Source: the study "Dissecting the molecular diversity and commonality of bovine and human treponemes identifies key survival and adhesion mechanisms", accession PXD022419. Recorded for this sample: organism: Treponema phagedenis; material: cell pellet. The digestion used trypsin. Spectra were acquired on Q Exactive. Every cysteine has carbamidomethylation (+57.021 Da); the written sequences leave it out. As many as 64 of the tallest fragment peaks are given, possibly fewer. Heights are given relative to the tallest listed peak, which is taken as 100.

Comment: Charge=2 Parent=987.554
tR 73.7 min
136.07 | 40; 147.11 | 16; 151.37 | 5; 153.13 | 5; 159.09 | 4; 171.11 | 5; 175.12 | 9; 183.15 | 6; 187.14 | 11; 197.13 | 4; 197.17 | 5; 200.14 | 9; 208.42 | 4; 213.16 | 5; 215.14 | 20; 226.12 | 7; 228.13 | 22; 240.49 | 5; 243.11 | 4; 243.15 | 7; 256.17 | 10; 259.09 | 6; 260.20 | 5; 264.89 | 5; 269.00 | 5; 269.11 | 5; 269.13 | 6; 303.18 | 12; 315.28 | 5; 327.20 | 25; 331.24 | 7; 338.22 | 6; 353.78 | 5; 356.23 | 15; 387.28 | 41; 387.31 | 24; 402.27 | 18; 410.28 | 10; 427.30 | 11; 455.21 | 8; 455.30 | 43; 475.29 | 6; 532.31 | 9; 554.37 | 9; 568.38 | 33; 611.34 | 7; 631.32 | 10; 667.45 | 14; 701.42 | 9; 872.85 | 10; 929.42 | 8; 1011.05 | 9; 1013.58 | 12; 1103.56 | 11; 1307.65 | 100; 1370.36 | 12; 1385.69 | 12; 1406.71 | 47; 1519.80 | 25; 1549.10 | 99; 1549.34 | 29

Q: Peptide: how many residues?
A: 19 amino acid residues.

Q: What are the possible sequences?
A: KNIVIVGFDATDDAIAAIK (confident)

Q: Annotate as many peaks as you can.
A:
147.11: y1
226.12: b2-NH3
243.15: b2
256.17: AIA internal
260.20: y2
327.20: NIV internal
331.24: y3
338.22: b3-H2O
356.23: b3
402.27: y4
427.30: a4
455.30: b4
568.38: b5
667.45: b6
701.42: y7
1103.56: y11
1307.65: y13
1406.71: y14
1519.80: y15

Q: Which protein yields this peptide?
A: D-ribose ABC transporter substrate-binding protein (FUT82_10675, A0AAE6M819, Treponema phagedenis), residues 233 to 251; the same sequence is also encoded elsewhere (other genes: 1).

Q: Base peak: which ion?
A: m/z 1307.65 = y13; the last 13 residues (GFDATDDAIAAIK), charge 1+.

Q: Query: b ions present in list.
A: b2, b3, b4, b5 and b6.

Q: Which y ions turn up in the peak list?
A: y1, y2, y3, y4, y7, y11, y13, y14 and y15.